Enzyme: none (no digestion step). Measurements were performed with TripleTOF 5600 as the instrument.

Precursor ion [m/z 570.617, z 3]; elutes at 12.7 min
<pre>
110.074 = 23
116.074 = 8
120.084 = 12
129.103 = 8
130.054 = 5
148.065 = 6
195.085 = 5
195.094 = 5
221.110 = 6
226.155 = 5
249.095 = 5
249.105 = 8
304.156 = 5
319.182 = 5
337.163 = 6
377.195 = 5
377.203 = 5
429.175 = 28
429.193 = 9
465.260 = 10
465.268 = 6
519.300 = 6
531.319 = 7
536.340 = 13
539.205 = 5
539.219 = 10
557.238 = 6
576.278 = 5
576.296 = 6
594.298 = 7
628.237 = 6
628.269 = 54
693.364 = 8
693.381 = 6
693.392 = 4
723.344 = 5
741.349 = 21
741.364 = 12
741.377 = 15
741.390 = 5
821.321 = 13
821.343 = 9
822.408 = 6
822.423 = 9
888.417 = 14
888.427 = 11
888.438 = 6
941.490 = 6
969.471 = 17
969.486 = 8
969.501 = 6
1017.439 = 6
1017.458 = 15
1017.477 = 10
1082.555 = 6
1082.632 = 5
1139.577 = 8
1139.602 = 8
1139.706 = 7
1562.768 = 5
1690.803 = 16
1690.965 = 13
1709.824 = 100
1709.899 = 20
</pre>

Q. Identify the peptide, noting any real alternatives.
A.
1. HKAQVEEFLAQHGSE (firm)

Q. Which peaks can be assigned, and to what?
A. 110.074 -> imm H, 319.182 -> b3-H2O, 337.163 -> AQH internal, 429.175 -> y4, 465.260 -> b4, 539.219 -> y5-H2O, 557.238 -> y5, 628.269 -> y6, 693.364 -> b6, 723.344 -> y7-H2O, 741.349 -> y7, 822.408 -> b7, 888.417 -> y8, 941.490 -> a8, 969.486 -> b8, 1017.458 -> y9, 1082.555 -> b9, 1562.768 -> b14, 1709.824 -> prec

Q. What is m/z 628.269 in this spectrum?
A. m/z 628.269, ion y6, the last 6 residues (AQHGSE), charge 1+.

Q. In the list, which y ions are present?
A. y4, y5, y6, y7, y8 and y9.

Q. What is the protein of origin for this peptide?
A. Procollagen-lysine,2-oxoglutarate 5-dioxygenase 1 (PLOD1, Q02809), residues 329 to 343.

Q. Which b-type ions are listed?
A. b4, b6, b7, b8, b9 and b14.